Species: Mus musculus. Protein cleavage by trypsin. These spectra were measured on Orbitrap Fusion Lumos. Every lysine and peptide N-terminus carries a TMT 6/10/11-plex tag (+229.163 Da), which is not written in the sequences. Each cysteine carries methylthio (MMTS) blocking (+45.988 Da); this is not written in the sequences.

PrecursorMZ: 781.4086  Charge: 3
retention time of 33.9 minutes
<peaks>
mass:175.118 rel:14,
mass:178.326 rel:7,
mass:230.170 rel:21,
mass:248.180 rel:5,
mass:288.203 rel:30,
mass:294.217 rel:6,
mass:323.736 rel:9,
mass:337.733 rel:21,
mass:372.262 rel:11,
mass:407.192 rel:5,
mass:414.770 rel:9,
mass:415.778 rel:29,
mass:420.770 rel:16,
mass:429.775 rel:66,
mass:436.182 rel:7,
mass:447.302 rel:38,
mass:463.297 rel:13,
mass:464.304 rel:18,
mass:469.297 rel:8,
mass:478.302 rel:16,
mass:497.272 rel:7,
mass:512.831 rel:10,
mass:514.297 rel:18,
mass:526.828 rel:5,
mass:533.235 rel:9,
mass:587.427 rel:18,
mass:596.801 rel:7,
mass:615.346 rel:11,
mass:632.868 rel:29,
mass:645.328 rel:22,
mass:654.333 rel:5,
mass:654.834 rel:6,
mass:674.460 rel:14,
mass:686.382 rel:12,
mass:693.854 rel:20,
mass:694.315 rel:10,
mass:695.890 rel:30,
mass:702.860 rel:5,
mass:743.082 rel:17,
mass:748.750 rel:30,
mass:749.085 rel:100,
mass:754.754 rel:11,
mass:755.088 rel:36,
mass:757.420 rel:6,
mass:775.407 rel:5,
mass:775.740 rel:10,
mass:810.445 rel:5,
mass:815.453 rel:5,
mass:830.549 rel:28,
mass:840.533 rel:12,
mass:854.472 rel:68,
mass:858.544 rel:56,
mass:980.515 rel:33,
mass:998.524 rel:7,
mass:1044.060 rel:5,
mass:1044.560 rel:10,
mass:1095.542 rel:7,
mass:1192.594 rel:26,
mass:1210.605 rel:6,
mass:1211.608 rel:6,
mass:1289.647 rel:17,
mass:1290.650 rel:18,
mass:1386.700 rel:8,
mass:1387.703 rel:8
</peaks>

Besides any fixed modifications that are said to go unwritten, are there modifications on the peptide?
Yes, modified as follows: phosphorylation on S10.

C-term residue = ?
The residue is arginine (R).

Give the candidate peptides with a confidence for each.
#1 KSPSPPPDGS[Phospho]PAATPEIR (99%)

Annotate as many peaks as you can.
175.118: y(1) +R
288.203: y(2) +I
514.297: y(4) +PE
615.346: y(5) +T
686.382: y(6) +A
757.420: y(7) +A
854.472: y(8) +P
694.315: y(13)^2+
587.427: b(1) +K
294.217: b(1)^2+
674.460: b(2) +S
337.733: b(2)^2+
858.544: b(4) +PS
429.775: b(4)^2+
478.302: b(5)^2+ +P
526.828: b(6)^2+ +P
632.868: b(8)^2+ +PD
497.272: y(4)-17
980.515: y(10)-98
1095.542: y(11)-98
1192.594: y(12)-98
596.801: y(12)-98^2+
1289.647: y(13)-98
645.328: y(13)-98^2+
1386.700: y(14)-98
693.854: y(14)-98^2+
840.533: b(4)-18
420.770: b(4)-18^2+
469.297: b(5)-18^2+
695.890: b(10)-98^2+
815.453: b(13)-98^2+
830.549: a(4)
748.750: p-98^3+
775.407: p-18^3+
775.740: p-17^3+
407.192: internal PPPD
230.170: whole tag
1290.650: y(13)-98 isotope
1387.703: y(14)-98 isotope